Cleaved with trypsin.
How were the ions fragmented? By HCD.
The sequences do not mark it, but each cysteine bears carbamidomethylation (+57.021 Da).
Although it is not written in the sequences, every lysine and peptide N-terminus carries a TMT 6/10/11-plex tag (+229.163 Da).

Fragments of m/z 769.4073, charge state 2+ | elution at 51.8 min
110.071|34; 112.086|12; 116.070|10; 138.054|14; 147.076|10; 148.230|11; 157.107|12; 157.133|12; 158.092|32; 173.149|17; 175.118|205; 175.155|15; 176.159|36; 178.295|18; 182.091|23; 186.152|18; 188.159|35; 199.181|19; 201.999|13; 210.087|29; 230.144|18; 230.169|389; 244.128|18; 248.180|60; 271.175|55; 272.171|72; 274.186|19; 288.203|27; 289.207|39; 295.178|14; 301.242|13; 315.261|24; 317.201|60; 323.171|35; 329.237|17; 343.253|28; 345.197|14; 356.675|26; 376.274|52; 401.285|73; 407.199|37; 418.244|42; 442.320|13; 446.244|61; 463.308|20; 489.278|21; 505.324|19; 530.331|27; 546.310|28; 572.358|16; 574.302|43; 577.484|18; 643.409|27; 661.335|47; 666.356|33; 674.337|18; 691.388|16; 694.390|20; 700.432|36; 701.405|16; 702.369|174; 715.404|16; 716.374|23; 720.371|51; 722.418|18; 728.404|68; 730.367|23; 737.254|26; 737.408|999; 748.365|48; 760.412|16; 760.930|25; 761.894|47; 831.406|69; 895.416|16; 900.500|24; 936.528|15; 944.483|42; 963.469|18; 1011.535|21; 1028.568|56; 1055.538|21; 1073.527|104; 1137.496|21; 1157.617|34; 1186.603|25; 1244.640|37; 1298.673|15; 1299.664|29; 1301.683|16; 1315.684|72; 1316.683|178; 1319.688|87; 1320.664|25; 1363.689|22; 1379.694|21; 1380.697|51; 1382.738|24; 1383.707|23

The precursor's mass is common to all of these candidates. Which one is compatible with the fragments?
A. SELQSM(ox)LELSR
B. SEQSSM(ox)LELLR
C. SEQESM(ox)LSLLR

SEQSSM(ox)LELLR, labeled B. Matched b and y ions: 4 for A, 11 for B and 8 for C.

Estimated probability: 99%
Peak identities:
m/z 112.086: immonium R-17
m/z 157.107: y1-18
m/z 158.092: y1-17
m/z 175.118: y1
m/z 230.169: tag ion
m/z 271.175: y2-17
m/z 288.203: y2
m/z 289.207: a1
m/z 317.201: b1
m/z 401.285: y3
m/z 418.244: a2
m/z 446.244: b2
m/z 530.331: y4
m/z 546.310: a3
m/z 574.302: b3
m/z 643.409: y5
m/z 661.335: b4
m/z 720.371: a5
m/z 737.408: prec-64^2+
m/z 748.365: b5
m/z 760.412: prec-18^2+
m/z 831.406: b6-64
m/z 944.483: b7-64
m/z 1028.568: y9-64
m/z 1073.527: b8-64
m/z 1157.617: y10-64
m/z 1363.689: b10